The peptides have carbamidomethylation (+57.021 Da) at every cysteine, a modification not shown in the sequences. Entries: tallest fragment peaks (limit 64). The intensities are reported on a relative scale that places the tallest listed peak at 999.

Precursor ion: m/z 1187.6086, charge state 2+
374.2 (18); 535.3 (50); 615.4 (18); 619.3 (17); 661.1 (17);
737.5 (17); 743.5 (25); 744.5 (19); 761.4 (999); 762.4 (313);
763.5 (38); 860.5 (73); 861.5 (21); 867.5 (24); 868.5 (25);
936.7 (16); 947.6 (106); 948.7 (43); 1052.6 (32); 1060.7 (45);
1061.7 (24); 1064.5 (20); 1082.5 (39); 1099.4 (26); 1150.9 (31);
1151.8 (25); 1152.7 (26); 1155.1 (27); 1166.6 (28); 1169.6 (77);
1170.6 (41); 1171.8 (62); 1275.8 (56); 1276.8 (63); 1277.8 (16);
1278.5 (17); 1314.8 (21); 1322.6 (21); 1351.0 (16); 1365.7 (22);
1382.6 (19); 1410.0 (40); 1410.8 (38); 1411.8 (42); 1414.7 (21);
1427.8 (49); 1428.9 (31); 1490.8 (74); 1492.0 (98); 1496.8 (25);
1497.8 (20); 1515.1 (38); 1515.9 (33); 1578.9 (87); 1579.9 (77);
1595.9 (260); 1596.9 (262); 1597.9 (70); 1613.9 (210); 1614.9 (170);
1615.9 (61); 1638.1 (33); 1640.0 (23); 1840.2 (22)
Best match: TFFNNLFSQSQLSVPEFLQK
Posterior probability: 90%
Mods: none; Molecular formula: C111H164N26O32; Theoretical neutral mass: 2373.2005 Da; Matched intensity: 71%; Cleavages seen: 8 of 19; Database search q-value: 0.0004; Precursor neutral mass: 2373.203 Da
Annotation: 535.3 (y4) | 737.5 (b6) | 743.5 (y6-H2O) | 761.4 (y6) | 762.4 (y6 iso1) | 860.5 (y7) | 861.5 (y7 iso1) | 867.5 (b7-NH3) | 947.6 (y8) | 948.7 (y8 iso1) | 1060.7 (y9) | 1061.7 (y9 iso1) | 1082.5 (b9-NH3) | 1169.6 (b10-NH3) | 1171.8 (y10-NH3) | 1275.8 (y11) | 1314.8 (b11) | 1427.8 (b12) | 1428.9 (b12 iso1) | 1490.8 (y13) | 1496.8 (b13-H2O) | 1595.9 (b14-H2O) | 1596.9 (b14-H2O iso1) | 1613.9 (b14) | 1614.9 (b14 iso1) | 1638.1 (y14)

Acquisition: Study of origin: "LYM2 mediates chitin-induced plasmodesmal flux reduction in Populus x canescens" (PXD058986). Source organism: Populus tremula x Populus alba. The sample: strain: INRA 717-1B4; material: leaf; extract: chitin bead affinity pull-down, SDS-PAGE gel slice in-gel tryptic digest. Peptides were generated by digestion with trypsin. Spectrometer: LTQ Orbitrap Velos. The fragment scans are low resolution (about ±0.5 m/z).